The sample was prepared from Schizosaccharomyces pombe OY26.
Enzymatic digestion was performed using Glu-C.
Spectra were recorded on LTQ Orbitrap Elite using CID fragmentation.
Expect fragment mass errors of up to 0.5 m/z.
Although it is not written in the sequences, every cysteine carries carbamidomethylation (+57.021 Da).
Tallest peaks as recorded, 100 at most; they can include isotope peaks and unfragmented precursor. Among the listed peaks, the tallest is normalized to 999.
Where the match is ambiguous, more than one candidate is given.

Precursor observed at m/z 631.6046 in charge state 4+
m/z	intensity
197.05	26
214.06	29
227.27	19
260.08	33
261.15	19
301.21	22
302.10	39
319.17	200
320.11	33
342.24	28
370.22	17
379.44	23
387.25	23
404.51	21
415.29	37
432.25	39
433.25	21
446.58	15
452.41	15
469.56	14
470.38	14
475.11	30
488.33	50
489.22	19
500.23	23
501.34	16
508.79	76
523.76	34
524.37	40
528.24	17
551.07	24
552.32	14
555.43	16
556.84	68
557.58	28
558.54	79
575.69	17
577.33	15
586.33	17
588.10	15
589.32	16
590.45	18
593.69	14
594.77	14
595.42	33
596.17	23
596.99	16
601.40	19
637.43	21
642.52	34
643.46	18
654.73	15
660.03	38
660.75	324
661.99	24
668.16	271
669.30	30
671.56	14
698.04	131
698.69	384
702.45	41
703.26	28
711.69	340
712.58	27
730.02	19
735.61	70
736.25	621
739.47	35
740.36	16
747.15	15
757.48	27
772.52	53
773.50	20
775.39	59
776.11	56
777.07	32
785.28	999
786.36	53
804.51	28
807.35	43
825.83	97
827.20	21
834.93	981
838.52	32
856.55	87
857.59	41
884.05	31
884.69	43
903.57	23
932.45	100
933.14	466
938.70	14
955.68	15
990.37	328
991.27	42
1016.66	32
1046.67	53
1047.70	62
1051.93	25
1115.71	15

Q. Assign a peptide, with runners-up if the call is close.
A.
1. NGFILDPVVFSPQHTVGDVLKIK: secure, 99%

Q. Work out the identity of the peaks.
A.
b3	319.17
b4-17	415.29
b4	432.25
y18(3+)	660.75
y12(2+)	668.16
y19(3+)	698.04
y13(2+)	711.69
y20(3+)	736.25
b7-18	739.47
b7-18 M+1	740.36
b7	757.48
y7	772.52
y7 M+1	773.50
y14(2+)	785.28
y15-18(2+) or y15-17(2+)	825.83
y15(2+)	834.93
b8-18	838.52
b8	856.55
b8 M+1	857.59
y16(2+)	884.05
y17(2+)	932.45
y18(2+)	990.37
y19(2+)	1046.67

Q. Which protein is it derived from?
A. Inosine-5'-monophosphate dehydrogenase (gua1, O14344), residues 119 to 141.

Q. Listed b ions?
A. b3, b4, b7 and b8.

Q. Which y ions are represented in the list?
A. y7, y12, y13, y14, y15, y16, y17, y18, y19 and y20.